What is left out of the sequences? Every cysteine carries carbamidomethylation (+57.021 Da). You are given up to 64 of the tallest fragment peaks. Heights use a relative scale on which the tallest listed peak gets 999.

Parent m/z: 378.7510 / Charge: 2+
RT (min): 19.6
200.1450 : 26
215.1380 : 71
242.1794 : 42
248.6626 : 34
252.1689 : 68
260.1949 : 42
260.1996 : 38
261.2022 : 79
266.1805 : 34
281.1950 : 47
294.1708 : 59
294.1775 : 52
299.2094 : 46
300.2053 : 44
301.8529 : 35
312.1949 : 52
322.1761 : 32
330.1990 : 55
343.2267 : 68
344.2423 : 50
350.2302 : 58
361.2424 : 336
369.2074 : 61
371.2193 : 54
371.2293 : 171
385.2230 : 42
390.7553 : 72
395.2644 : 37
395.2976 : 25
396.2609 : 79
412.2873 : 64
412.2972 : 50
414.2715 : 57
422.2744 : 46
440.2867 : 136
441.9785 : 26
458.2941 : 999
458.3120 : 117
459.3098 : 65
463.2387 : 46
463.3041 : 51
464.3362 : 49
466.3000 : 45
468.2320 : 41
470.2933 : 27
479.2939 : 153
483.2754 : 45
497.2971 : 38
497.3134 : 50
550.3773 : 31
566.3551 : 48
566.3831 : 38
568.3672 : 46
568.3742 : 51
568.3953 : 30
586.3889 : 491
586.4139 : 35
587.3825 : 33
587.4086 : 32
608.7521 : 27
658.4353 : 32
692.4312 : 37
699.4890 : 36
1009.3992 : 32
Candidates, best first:
1) GLKPTLK, probability 0.98
Calculated mass: 755.4905 Da; Precursor error: -4.1 ppm; Share of listed intensity explained: 51%; Backbone bonds with an ion: 5 of 6; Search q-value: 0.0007; Organism: Candidatus Lokiarchaeum
Peaks accounted for: 260.1949 is y2, 361.2424 is y3, 458.2941 is y4, 586.3889 is y5, 699.4890 is y6, 299.2094 is b3, 396.2609 is b4, 497.3134 is b5, 440.2867 is y4-H2O, 568.3742 is y5-H2O, 281.1950 is b3-H2O, 479.2939 is b5-H2O, 215.1380 is int(TL)

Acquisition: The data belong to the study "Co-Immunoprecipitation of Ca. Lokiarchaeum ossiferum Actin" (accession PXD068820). The sample derives from Candidatus Lokiarchaeum ossiferum. Conditions of this sample: material: formaldehyde-crosslinked cell lysate; treatment: anti-Lokiactin antibody pull-down; extract: immunoprecipitation, on-bead digest. The digestion used trypsin. Acquisition instrument: timsTOF HT.